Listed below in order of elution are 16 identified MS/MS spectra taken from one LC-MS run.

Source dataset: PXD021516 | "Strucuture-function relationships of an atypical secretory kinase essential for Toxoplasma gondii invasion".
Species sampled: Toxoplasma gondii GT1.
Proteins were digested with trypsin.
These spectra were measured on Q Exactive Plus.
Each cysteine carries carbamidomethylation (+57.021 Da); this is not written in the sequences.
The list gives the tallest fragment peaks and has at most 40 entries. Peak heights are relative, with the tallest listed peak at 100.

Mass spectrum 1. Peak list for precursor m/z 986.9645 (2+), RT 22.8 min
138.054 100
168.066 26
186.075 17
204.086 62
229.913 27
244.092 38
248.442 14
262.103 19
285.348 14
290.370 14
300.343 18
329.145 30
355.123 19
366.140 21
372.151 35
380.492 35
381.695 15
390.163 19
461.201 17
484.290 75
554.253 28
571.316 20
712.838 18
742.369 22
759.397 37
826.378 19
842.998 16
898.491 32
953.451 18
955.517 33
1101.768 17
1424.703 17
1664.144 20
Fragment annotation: 262.103 -> y2 +EN, 390.163 -> y3 +Q, 461.201 -> y4 +A, 484.290 -> b5, 571.316 -> b6 +S, 759.397 -> b8 +ST, 955.517 -> b10 +PV, 244.092 -> y2-H2O, 372.151 -> y3-H2O, 742.369 -> b8-NH3, 712.838 -> b14-NH3²⁺, 329.145 -> int. AQE, 554.253 -> int. PVNQD
Rank 1: KNAAVSSTPVNQDEAAQEN (confidence 90%)
Error: +0.5 ppm; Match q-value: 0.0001; Order not fixed by the main ion series: K1-V5, S7-T8, P9-V10, N11-A15, E18-N19

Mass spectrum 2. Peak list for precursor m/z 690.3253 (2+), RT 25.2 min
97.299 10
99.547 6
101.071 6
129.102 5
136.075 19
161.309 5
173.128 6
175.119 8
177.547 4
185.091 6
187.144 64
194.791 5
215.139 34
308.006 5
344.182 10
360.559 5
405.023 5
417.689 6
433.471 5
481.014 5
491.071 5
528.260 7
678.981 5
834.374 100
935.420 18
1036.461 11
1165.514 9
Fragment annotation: 175.119 -> y1 +R, 834.374 -> y7, 417.689 -> y7²⁺, 935.420 -> y8 +T, 1036.461 -> y9 +T, 1165.514 -> y10 +E, 215.139 -> b2 +TL, 344.182 -> b3 +E, 528.260 -> b5-H2O, 187.144 -> a2, 185.091 -> int. PS
Rank 1: TLETTPSSEVCR (confidence 90%)
Error: -2.8 ppm; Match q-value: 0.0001; Order not fixed by the main ion series: T1-L2, P6-C11

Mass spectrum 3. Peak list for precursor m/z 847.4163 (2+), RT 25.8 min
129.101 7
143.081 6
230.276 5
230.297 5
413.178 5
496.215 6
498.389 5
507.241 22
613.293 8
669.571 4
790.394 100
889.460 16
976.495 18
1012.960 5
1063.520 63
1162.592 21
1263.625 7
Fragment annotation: 507.241 -> y5, 790.394 -> y8 +PSV, 889.460 -> y9 +V, 976.495 -> y10 +S, 1063.520 -> y11 +S, 1162.592 -> y12 +V, 1263.625 -> y13 +T, 143.081 -> b2 +AA, 129.101 -> y1-H2O, 413.178 -> b6-H2O, 613.293 -> b8-H2O
Rank 1: AAGSGSTVSSVPSVSSGEK (confidence 90%)
Error: +0.8 ppm; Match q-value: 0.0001; Order not fixed by the main ion series: G3-S6, P12-V14, S15-K19

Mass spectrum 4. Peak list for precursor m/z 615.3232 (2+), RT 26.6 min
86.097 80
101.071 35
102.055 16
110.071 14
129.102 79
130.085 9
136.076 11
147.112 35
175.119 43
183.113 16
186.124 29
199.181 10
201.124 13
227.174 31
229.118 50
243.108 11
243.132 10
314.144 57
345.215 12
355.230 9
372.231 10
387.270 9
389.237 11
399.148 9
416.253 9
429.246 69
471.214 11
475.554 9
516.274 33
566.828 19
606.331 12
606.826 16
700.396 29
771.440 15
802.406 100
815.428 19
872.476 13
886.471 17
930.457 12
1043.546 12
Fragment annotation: 147.112 -> y1 +K, 429.246 -> y4 +PGQ, 516.274 -> y5 +S, 700.396 -> y7 +AI, 771.440 -> y8 +A, 872.476 -> y9 +T, 229.118 -> b2 +LD, 129.102 -> y1-H2O, 130.085 -> y1-NH3, 201.124 -> a2, 86.097 -> immonium L/I, 101.071 -> immonium Q, 102.055 -> immonium E
Rank 1: LDETAAISPGQK (confidence 99%)
Error: +1.6 ppm; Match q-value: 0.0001; Order not fixed by the main ion series: L1-D2, A6-I7, P9-Q11

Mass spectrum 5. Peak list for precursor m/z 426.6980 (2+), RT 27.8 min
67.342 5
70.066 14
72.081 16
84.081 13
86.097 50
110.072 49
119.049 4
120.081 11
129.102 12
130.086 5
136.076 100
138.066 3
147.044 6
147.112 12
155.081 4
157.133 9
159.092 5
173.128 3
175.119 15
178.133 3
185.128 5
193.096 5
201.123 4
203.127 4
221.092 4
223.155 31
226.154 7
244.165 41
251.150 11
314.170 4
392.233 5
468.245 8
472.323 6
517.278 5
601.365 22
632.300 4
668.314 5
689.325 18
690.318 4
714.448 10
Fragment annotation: 147.112 -> y1 +K, 244.165 -> y2 +P, 517.278 -> y4 +SW, 632.300 -> y5 +D, 689.325 -> y6 +G, 221.092 -> b2 +YG, 129.102 -> y1-H2O, 130.086 -> y1-NH3, 226.154 -> y2-H2O, 193.096 -> a2, 70.066 -> immonium P, 84.081 -> immonium K-NH3, 136.076 -> immonium Y, 159.092 -> immonium W
Rank 1: YGDSWPK (confidence 99%)
Error: +0.1 ppm; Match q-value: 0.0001; Order not fixed by the main ion series: S4-W5

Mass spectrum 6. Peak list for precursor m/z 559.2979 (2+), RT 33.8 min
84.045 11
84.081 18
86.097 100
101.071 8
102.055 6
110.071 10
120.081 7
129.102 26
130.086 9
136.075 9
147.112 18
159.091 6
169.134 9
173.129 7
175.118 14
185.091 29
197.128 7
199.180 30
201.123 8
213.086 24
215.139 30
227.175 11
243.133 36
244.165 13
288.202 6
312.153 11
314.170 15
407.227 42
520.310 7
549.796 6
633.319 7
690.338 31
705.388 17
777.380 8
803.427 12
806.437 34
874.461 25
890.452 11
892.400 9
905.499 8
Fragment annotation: 147.112 -> y1 +K, 407.227 -> y3 +PY, 520.310 -> y4 +L, 705.388 -> y6 +GQ, 806.437 -> y7 +T, 905.499 -> y8 +V, 213.086 -> b2 +DP, 312.153 -> b3 +V, 129.102 -> y1-H2O, 130.086 -> y1-NH3, 185.091 -> a2, 169.134 -> int. PV-CO, 173.129 -> int. VT-CO, 197.128 -> int. PV, 201.123 -> int. VT, 84.045 -> immonium Q-NH3, 84.081 -> immonium K-NH3, 86.097 -> immonium L/I, 101.071 -> immonium Q, 136.075 -> immonium Y
Rank 1: DPVTGQLPYK (confidence 99%)
Error: -0.2 ppm; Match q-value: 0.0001; Order not fixed by the main ion series: D1-P2, G5-Q6, P8-Y9

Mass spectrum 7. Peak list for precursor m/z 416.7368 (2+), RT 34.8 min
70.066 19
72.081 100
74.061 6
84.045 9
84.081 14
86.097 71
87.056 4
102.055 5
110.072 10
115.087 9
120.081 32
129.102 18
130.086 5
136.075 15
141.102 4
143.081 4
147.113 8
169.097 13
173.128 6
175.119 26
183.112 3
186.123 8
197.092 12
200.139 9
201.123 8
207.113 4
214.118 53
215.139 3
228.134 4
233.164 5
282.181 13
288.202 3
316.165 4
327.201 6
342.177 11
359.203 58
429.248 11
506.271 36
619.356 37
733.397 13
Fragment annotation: 175.119 -> y1 +R, 359.203 -> y3 +PS, 506.271 -> y4 +F, 619.356 -> y5 +L, 733.397 -> y6 +N, 214.118 -> b2 +VN, 327.201 -> b3 +L, 342.177 -> y3-NH3, 197.092 -> b2-NH3, 186.123 -> a2, 200.139 -> int. NL-CO, 228.134 -> int. NL, 70.066 -> immonium P, 72.081 -> immonium V, 86.097 -> immonium L/I, 87.056 -> immonium N, 120.081 -> immonium F
Rank 1: VNLFPSR (confidence 99%)
Error: -1.5 ppm; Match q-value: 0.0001; Order not fixed by the main ion series: P5-S6

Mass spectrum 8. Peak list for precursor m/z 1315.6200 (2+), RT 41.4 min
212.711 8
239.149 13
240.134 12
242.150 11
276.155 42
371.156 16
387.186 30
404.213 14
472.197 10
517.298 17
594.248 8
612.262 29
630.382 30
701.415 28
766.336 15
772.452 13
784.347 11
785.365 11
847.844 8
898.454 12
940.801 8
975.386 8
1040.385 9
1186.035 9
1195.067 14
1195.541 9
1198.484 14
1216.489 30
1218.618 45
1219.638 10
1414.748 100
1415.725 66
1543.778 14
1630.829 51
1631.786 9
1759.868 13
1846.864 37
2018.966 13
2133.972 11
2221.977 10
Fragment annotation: 276.155 -> y2 +KE, 404.213 -> y3 +Q, 517.298 -> y4 +L, 630.382 -> y5 +L, 701.415 -> y6 +A, 772.452 -> y7 +A, 1218.618 -> y11, 1414.748 -> y13 +PV, 1543.778 -> y14 +E, 1630.829 -> y15 +S, 1759.868 -> y16 +E, 1846.864 -> y17 +S, 2018.966 -> y19 +TA, 2133.972 -> y20 +D, 1195.067 -> y23²⁺ +PAS, 612.262 -> b7, 784.347 -> b9 +TA, 1216.489 -> b13, 387.186 -> y3-NH3, 594.248 -> b7-H2O, 766.336 -> b9-H2O, 1198.484 -> b13-H2O, 242.150 -> int. LQ, 371.156 -> int. PASD
Rank 1: GPSPASDTASESEPVSTEEAALLQKE (confidence 99%)
Error: +0.4 ppm; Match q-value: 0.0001; Order not fixed by the main ion series: G1-S3, P4-S6, T8-A9, P14-V15, S16-E19, K25-E26

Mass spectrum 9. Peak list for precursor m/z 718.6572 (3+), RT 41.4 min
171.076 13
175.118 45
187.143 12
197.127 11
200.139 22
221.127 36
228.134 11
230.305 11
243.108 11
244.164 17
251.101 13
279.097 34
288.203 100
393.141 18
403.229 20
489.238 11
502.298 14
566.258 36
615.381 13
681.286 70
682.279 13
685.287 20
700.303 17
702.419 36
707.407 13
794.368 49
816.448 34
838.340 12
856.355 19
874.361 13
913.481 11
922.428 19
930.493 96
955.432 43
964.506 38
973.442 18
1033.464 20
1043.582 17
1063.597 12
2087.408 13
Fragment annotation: 566.258 -> y5, 681.286 -> y6 +D, 794.368 -> y7 +I, 922.428 -> y8 +Q, 700.303 -> b6, 874.361 -> b8 +SS, 973.442 -> b9 +V, 200.139 -> y2-H2O, 1033.464 -> y9-NH3, 856.355 -> b8-H2O, 955.432 -> b9-H2O
Rank 1: NFHTEASSVMQQIDTCSAK (confidence 90%)
Error: -0.9 ppm; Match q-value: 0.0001; Order not fixed by the main ion series: N1-A6, M10-Q11, T15-K19

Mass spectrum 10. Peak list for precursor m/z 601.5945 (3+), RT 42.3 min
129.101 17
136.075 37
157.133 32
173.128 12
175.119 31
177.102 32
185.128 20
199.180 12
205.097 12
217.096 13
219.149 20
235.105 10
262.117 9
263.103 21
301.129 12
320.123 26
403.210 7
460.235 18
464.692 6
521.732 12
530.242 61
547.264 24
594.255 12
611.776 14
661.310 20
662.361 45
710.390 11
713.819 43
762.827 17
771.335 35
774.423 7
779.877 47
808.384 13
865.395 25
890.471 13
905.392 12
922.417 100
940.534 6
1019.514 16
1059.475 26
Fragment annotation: 175.119 -> y1 +R, 403.210 -> y3 +PM, 460.235 -> y4 +G, 547.264 -> y5 +S, 661.310 -> y6 +N, 808.384 -> y7 +F, 865.395 -> y8 +G, 922.417 -> y9 +G, 1059.475 -> y10 +H, 530.242 -> y10²⁺, 611.776 -> y11²⁺ +Y, 713.819 -> y13²⁺ +GF, 771.335 -> y14²⁺ +D, 262.117 -> b3 +GGF, 905.392 -> y9-NH3, 521.732 -> y10-NH3²⁺, 762.827 -> y14-NH3²⁺, 177.102 -> int. GF-CO, 205.097 -> int. GF, 263.103 -> int. FD, 301.129 -> int. YH, 320.123 -> int. GFD, 136.075 -> immonium Y
Rank 1: GGFDGFYHGGFNSGPMR (confidence 99%)
Error: -0.8 ppm; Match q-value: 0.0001; Order not fixed by the main ion series: G1-F3, G5-F6, P15-M16

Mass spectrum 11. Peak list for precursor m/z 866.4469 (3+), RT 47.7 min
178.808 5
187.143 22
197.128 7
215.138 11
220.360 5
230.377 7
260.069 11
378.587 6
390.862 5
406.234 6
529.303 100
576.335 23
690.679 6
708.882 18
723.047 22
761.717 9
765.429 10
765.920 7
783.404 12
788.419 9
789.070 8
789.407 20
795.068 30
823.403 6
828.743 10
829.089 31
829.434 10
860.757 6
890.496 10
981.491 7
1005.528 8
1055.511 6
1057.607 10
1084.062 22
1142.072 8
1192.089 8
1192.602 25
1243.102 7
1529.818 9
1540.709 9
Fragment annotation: 406.234 -> y4, 576.335 -> y6 +GI, 788.419 -> y8 +PD, 1057.607 -> y10 +LR, 529.303 -> y10²⁺, 708.882 -> y13²⁺ +LMD, 1529.818 -> y14 +L, 765.429 -> y14²⁺, 890.496 -> y16²⁺ +HL, 1084.062 -> y20²⁺, 1192.089 -> y22²⁺ +TD, 795.068 -> y22³⁺, 215.138 -> b2 +LT, 1540.709 -> b14, 197.128 -> b2-H2O, 187.143 -> a2, 860.757 -> p-NH3³⁺
Rank 1: LTTDGTDNHLLLMDLRPDGITGTK (confidence 90%)
Error: +0.8 ppm; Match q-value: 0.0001; Order not fixed by the main ion series: L1-T2, T3-D4, G5-N8, H9-L10, L12-D14, L15-R16, P17-D18, G19-I20, T21-K24

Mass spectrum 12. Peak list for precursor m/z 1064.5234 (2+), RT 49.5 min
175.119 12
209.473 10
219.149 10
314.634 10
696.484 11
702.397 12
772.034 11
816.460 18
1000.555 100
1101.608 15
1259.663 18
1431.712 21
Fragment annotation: 175.119 -> y1 +R, 816.460 -> y7, 1000.555 -> y9 +PS, 1101.608 -> y10 +T, 1259.663 -> y12 +SA, 1431.712 -> y14 +GD, 702.397 -> y6-NH3, 219.149 -> a2
Rank 1: VFTDFSGDSATPSPGVFLQR (confidence 90%)
Error: +2.3 ppm; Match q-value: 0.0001; Order not fixed by the main ion series: V1-S6, G7-D8, S9-A10, P12-S13, P14-Q19

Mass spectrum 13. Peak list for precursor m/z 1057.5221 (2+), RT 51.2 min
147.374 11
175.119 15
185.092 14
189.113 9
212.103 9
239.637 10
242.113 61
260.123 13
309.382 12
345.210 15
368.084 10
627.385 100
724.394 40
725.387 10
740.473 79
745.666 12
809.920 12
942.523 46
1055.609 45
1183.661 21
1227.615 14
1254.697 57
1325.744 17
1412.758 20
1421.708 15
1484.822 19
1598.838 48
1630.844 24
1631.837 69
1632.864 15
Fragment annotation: 175.119 -> y1 +R, 627.385 -> y5, 740.473 -> y6 +I, 942.523 -> y8 +SD, 1055.609 -> y9 +L, 1183.661 -> y10 +Q, 1254.697 -> y11 +A, 1325.744 -> y12 +A, 1412.758 -> y13 +S, 1598.838 -> y15 +DA
Rank 1: GDSGAGADASAAQLSDIPELLR (confidence 90%)
Error: +0.4 ppm; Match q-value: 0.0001; Order not fixed by the main ion series: G1-A7, D8-A9, S15-D16, P18-L21

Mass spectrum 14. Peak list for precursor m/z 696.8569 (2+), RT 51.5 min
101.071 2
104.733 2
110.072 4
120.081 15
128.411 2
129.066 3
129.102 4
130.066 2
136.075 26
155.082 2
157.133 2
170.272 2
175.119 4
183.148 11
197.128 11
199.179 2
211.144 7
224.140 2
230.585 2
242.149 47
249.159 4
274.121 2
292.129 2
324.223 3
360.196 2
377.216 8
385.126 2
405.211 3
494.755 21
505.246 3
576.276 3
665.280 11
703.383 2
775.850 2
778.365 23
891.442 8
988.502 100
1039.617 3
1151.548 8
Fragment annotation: 175.119 -> y1 +R, 505.246 -> y4 +WSG, 665.280 -> y5 +C, 778.365 -> y6 +L, 891.442 -> y7 +I, 988.502 -> y8 +P, 494.755 -> y8²⁺, 1151.548 -> y9 +Y, 576.276 -> y9²⁺, 129.066 -> b2 +GA, 242.149 -> b3 +L, 405.211 -> b4 +Y, 224.140 -> b3-H2O, 101.071 -> a2, 377.216 -> a4, 183.148 -> int. PI-CO, 211.144 -> int. PI, 274.121 -> int. LC, 136.075 -> immonium Y
Rank 1: GALYPILCWSGR (confidence 99%)
Error: -2.0 ppm; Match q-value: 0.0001; Order not fixed by the main ion series: G1-A2, W9-G11

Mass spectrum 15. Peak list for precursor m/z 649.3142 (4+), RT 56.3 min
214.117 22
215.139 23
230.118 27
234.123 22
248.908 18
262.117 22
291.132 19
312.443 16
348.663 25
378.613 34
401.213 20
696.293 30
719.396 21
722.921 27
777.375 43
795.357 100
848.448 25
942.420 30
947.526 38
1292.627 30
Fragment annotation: 719.396 -> y6, 848.448 -> y7 +E, 947.526 -> y8 +V, 1292.627 -> y11 +SEE, 777.375 -> y13²⁺ +NF, 795.357 -> b8, 942.420 -> b9 +F, 214.117 -> int. VN, 234.123 -> int. NF-CO, 262.117 -> int. NF
Rank 1: VQGHACAAFVNFSEEVEKAEMLK (confidence 90%)
Error: -1.1 ppm; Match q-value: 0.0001; Order not fixed by the main ion series: V1-A8, N11-F12, S13-E15, K18-K23

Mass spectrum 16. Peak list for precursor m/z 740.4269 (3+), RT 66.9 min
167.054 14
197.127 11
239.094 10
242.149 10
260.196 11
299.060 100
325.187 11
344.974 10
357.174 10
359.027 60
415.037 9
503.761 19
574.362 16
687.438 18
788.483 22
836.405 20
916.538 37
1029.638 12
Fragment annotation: 260.196 -> y2 +LK, 574.362 -> y5 +SVQ, 687.438 -> y6 +L, 788.483 -> y7 +T, 916.538 -> y8 +Q, 1029.638 -> y9 +L, 242.149 -> b2 +LQ, 357.174 -> b3 +D, 836.405 -> b8
Rank 1: LQDPEPGVVALALQTLSVQLK (confidence 90%)
Error: +0.7 ppm; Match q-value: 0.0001; Order not fixed by the main ion series: L1-Q2, P4-V8, V9-A12, S17-Q19, L20-K21